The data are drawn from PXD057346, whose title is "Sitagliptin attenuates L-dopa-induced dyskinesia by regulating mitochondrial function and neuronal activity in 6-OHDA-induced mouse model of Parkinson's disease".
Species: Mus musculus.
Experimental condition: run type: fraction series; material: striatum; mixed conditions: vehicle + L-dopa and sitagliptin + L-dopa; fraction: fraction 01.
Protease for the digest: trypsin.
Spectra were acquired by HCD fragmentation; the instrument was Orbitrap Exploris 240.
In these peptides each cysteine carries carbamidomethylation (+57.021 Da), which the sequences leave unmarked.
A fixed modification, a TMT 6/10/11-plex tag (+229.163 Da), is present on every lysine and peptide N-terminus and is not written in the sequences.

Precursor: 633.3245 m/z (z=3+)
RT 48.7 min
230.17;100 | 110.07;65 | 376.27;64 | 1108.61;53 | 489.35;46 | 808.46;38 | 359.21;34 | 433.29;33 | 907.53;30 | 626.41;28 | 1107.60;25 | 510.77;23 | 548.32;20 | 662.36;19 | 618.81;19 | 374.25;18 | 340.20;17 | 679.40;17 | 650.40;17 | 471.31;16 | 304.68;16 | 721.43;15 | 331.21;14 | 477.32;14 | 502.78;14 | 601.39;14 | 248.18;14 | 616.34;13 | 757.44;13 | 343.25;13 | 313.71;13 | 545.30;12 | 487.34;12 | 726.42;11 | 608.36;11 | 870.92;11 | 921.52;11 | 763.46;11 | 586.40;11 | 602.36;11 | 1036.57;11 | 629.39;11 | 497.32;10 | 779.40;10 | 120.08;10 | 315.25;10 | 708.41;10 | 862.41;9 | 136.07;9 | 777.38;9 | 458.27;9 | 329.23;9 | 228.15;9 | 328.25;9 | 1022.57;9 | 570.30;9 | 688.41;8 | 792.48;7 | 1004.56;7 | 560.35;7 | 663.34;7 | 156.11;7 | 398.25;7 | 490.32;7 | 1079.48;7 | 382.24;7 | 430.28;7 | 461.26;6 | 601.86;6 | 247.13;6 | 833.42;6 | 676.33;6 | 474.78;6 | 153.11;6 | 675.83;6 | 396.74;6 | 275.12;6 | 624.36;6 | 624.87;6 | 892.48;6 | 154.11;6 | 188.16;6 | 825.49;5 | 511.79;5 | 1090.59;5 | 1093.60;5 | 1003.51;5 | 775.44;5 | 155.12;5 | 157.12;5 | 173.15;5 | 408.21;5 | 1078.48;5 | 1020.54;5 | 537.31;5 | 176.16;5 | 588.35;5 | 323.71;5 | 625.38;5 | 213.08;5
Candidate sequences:
* IFRQMDTN(+0.98)NDGK	very likely, 95%
Chemical formula: C75[13C]8H134N20[15N]2O26S; Precursor mass error: -13.3 ppm; Precursor neutral mass: 1896.952 Da
Assignments:
imm. F 120.08
tag ion 230.17
a1+ 315.25
b3++ 323.71
b1+ 343.25
y1+ 376.27
y2+ 433.29
b2+ 490.32
b6++ 510.77
y3+ 548.32
b8++ 618.81
b3-NH3+ 629.39
y4+ 662.36
b9++ 675.83
b9++ M+1 676.33
b4-NH3+ 757.44
y5+ 777.38
b6-NH3+ 1003.51
b6+ 1020.54